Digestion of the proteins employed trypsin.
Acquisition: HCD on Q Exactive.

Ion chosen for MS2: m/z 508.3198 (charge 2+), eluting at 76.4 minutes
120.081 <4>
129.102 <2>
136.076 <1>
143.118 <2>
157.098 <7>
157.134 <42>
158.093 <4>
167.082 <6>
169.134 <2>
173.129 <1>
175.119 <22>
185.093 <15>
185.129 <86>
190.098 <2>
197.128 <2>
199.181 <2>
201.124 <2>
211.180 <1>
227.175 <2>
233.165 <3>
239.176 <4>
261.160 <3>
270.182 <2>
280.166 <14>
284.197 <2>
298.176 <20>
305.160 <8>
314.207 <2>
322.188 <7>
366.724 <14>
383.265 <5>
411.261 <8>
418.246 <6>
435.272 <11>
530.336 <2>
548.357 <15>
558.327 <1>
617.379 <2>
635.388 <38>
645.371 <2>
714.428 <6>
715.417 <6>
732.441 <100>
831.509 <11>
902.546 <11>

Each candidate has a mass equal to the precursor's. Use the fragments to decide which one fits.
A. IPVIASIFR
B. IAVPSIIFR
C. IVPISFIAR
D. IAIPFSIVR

B
Count of matched b and y ions: 4 for A, 11 for B, 2 for C and 4 for D.

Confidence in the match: 0.99
Matched peaks: imm F 120.081, internal PS-28 157.098, a2 157.134, y1-17 158.093, internal PS-18 167.082, internal VP-28 169.134, internal SI-28 173.129, y1 175.119, internal PS 185.093, b2 185.129, internal VP 197.128, internal II-28 199.181, internal SI 201.124, internal II 227.175, internal IF-28 233.165, internal IF 261.160, internal PSI-18 280.166, b3 284.197, internal PSI 298.176, y2-17 305.160, internal SII 314.207, y2 322.188, y6^2+ 366.724, internal PSII 411.261, y3-17 418.246, y3 435.272, y4 548.357, internal PSIIF 558.327, y5-18 617.379, y5 635.388, y6-18 714.428, y6-17 715.417, y6 732.441, y7 831.509, y8 902.546